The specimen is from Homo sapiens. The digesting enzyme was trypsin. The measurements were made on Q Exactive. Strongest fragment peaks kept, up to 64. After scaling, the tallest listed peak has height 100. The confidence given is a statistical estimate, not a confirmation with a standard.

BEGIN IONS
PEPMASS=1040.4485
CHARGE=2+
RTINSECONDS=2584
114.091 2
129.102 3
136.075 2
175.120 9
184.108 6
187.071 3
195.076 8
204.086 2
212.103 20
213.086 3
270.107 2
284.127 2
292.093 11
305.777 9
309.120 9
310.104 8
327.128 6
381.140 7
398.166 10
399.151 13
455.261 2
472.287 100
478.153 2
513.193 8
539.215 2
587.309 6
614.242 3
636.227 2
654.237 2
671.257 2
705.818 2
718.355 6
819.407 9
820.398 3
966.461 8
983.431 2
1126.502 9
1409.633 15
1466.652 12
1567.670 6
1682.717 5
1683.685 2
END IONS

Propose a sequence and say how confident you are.
NPDADTGPWC[Carbamidomethyl]FTMDPSIR (almost certain)

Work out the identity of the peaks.
175.120: y1, 184.108: a2, 187.071: int(DA), 195.076: b2-17, 212.103: b2, 213.086: int(PD), 309.120: b3-18, 310.104: b3-17, 327.128: b3, 381.140: b4-17, 398.166: b4, 399.151: int(PDAD), 455.261: y4-17, 472.287: y4, 513.193: b5, 587.309: y5, 614.242: b6, 654.237: b7-17, 671.257: b7, 718.355: y6, 819.407: y7, 966.461: y8, 983.431: y17^2+, 1126.502: y9, 1409.633: y11, 1466.652: y12, 1682.717: y14

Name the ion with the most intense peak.
The signal at m/z 472.287 corresponds to y4, namely the last 4 residues (PSIR), charge 1+.

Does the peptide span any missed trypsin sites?
None present.

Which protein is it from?
Apolipoprotein(a) (LPA, P08519), residues 1667 to 1684.